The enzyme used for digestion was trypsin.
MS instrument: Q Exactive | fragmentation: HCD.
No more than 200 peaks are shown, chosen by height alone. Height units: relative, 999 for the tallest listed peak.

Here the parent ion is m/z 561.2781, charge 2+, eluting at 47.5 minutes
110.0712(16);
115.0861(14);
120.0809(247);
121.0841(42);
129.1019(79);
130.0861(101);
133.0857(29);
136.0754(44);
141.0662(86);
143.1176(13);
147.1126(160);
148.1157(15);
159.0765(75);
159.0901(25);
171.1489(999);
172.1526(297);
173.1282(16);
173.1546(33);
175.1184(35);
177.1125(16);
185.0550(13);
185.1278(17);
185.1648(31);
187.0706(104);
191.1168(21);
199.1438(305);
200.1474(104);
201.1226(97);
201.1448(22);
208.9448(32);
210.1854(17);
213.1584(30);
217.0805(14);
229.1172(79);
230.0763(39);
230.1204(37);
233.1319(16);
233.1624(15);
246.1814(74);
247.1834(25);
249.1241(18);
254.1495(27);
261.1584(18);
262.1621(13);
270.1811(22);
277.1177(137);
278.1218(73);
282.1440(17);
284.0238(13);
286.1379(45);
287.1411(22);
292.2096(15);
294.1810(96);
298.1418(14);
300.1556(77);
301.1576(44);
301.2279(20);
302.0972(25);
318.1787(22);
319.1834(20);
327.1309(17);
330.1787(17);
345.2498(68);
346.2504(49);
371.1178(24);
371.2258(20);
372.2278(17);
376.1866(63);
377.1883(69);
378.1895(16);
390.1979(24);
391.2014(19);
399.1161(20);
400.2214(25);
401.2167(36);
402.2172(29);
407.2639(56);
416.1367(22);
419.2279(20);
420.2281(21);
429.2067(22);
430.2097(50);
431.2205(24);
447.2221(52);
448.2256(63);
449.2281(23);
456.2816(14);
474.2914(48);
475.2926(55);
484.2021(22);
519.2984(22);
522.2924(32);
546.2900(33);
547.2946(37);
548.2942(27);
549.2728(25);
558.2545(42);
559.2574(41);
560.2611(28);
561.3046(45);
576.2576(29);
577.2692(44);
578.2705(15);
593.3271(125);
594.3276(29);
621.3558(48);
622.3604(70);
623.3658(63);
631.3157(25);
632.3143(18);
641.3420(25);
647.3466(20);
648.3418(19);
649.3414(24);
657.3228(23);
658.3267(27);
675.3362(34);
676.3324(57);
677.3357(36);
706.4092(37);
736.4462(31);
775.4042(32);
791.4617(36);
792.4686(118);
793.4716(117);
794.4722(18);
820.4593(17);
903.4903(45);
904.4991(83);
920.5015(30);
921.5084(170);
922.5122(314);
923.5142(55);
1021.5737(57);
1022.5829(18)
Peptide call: ADDNIADIFK
Certainty: 0.99
Mods: none
Mass error: +1.4 ppm
Explained intensity: 17%
Backbone bonds with an ion: 8 of 9
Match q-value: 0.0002
Order not fixed by the main ion series: A1-D2
Annotated peaks:
| m/z | ion |
|---|---|
| 120.0809 | imm(F) |
| 147.1126 | y1 |
| 593.3271 | y5 |
| 187.0706 | b2 |
| 130.0861 | y1-NH3 |
| 294.1810 | y2 |
| 129.1019 | y1-H2O |
| 159.0765 | a2 |
| 407.2639 | y3 |
| 121.0841 | imm(F) 13C |
| 706.4092 | y6 |
| 522.2924 | y4 |
| 594.3276 | y5 13C |
| 302.0972 | b3 |
| 416.1367 | b4 |
| 399.1161 | b4-NH3 |
| 820.4593 | y7 |
| 148.1157 | y1 13C |